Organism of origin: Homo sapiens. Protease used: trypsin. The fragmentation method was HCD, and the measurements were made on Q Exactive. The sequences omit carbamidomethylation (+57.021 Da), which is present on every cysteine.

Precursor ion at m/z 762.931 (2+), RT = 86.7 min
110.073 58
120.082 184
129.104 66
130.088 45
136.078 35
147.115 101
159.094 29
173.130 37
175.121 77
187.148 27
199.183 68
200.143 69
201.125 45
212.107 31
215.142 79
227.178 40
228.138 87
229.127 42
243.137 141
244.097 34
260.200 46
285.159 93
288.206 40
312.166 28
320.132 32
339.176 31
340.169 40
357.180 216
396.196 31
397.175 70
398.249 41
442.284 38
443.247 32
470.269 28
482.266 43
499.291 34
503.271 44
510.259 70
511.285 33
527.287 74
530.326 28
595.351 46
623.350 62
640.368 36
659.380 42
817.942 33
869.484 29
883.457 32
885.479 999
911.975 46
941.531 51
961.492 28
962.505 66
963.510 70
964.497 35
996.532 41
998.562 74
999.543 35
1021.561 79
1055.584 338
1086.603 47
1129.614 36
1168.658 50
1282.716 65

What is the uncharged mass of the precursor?
The value is 1523.847 Da, the product of (m/z − 1.00728) and 2.

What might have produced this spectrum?
LENLGIPEEELLR [near certain, 99%]

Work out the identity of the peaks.
ion	m/z
y1	175.121
internal LL-CO	199.183
internal NL-CO	200.143
a2	215.142
internal LL	227.178
internal NL	228.138
b2	243.137
internal EN	244.097
internal NLG	285.159
y2	288.206
b3	357.180
y7^2	443.247
b4	470.269
a5	499.291
b5-NH3	510.259
b5	527.287
b6-NH3	623.350
b6	640.368
y5	659.380
y7	885.479
y8	998.562
y9	1055.584
y10	1168.658
y11	1282.716

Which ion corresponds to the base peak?
Identity of m/z 885.479: y7 - the last 7 residues (PEEELLR), charge 1+.

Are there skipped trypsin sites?
The peptide contains none.

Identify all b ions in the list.
b2, b3, b4, b5 and b6.